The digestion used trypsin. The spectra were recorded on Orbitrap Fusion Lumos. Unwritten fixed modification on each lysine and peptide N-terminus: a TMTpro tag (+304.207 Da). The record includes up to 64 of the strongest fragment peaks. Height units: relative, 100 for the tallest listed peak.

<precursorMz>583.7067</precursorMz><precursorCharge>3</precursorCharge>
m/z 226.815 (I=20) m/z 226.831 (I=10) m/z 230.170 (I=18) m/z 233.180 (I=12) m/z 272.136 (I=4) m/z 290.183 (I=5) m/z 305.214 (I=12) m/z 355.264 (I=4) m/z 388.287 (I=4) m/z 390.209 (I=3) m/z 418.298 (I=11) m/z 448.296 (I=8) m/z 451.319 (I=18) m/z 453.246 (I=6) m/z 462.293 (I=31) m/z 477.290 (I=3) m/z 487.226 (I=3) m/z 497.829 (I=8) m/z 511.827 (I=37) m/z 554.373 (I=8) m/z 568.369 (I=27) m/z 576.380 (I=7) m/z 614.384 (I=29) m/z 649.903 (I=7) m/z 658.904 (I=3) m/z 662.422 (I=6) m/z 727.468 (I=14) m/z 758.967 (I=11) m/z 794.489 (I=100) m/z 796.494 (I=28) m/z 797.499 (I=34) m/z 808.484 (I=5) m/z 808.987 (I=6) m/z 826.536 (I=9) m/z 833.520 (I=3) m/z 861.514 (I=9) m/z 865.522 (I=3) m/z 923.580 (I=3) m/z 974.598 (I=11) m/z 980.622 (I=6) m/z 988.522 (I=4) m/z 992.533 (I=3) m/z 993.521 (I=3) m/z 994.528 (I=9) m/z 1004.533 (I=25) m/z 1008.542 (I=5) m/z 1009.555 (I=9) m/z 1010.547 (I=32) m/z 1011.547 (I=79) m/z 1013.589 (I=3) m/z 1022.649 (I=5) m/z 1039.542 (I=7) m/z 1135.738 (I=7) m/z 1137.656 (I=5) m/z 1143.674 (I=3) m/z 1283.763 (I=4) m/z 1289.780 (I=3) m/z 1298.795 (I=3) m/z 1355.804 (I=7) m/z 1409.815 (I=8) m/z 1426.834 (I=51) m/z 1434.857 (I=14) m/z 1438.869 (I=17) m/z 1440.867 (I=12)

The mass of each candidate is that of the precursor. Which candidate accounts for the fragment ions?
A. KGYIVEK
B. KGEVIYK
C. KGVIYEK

The peptide is KGEVIYK (B). Matched b and y ions stand at 3 for A, 12 for B and 3 for C.

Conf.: highly likely
Annotated peaks: intact tag = 305.214, y1 = 451.319, b3(2+) = 462.293, b4(2+) = 511.827, b5(2+) = 568.369, y2 = 614.384, b6(2+) = 649.903, y3 = 727.468, y4 = 826.536, b3 = 923.580, b4 = 1022.649, b5 = 1135.738, b6 = 1298.795